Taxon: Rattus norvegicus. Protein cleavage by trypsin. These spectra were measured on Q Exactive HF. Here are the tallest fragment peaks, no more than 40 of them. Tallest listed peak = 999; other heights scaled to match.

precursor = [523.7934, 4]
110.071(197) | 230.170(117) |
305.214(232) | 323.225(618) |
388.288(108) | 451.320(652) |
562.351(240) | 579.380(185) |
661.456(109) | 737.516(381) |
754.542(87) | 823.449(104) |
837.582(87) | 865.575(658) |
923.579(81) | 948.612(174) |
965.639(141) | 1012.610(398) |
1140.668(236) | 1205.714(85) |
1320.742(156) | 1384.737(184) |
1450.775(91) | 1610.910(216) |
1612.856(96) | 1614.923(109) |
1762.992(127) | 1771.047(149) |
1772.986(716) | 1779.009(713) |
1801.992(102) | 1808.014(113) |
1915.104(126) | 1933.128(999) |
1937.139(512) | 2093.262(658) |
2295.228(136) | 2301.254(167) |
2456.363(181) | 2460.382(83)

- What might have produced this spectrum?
  [TMTpro]-K[TMTpro]QM[Oxidation]QEDEQK[TMTpro] (confident)

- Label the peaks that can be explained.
  m/z 305.214: tag ion
m/z 451.320: y1
m/z 562.351: y2-NH3
m/z 579.380: y2
m/z 737.516: b1
m/z 823.449: y4
m/z 837.582: a2
m/z 865.575: b2
m/z 948.612: b3-CH4SO
m/z 1012.610: b3
m/z 1140.668: b4
m/z 1205.714: b5-CH4SO
m/z 1320.742: b6-CH4SO
m/z 1384.737: b6